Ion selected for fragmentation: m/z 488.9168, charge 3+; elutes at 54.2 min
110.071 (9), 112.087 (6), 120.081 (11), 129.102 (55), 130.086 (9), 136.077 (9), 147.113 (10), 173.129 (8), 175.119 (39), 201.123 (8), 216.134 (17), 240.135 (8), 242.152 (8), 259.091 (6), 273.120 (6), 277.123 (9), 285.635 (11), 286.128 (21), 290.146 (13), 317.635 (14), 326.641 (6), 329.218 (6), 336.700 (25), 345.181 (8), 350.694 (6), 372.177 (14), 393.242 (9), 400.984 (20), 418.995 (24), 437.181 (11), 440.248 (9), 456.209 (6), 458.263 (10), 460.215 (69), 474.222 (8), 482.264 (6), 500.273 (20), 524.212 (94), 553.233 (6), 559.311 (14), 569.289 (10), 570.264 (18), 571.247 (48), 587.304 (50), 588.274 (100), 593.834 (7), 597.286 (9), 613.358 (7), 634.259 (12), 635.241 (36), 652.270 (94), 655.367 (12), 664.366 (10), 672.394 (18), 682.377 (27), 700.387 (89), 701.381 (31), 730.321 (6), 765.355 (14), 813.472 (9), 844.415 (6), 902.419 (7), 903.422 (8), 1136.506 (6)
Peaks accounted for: 588.274 is y5-CH4SO, 652.270 is y5, 524.212 is y4, 700.387 is b6, 460.215 is y4-CH4SO, 587.304 is b5, 175.119 is y1, 635.241 is y5-NH3, 682.377 is b6-H2O, 500.273 is int KEEL, 672.394 is a6, 216.134 is int SK, 559.311 is a5, 317.635 is y5-H2O++, 765.355 is y6, 372.177 is int EEL, 290.146 is y2, 634.259 is y5-H2O, 437.181 is y3, 458.263 is b4, 569.289 is b5-H2O, 813.472 is b7, 440.248 is b4-H2O, 173.129 is a2, 242.152 is int IQ, 201.123 is b2, 474.222 is int SKEE, 259.091 is int EE, 326.641 is y5++, 329.218 is b3, 350.694 is b6++, 112.087 is R-NH3 immonium, 273.120 is y2-NH3
Peptide candidates:
  LSKEELIQSM(+15.99)DR (high, 99%)
Modifications: oxidation on M10 | Mass error: -0.3 ppm | Explained intensity: 66% | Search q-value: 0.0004 | Organism: Mus musculus | Stretches of unproven order: L1-S2

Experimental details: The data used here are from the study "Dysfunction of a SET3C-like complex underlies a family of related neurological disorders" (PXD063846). Origin (species): Mus musculus. Experimental condition: strain: Flp-In T-REx 293; material: cells; genotype: TBLR1 knockout; treatment: bait: wild-type TBLR1-mCherry. The sample was digested using trypsin. Frag. method: HCD.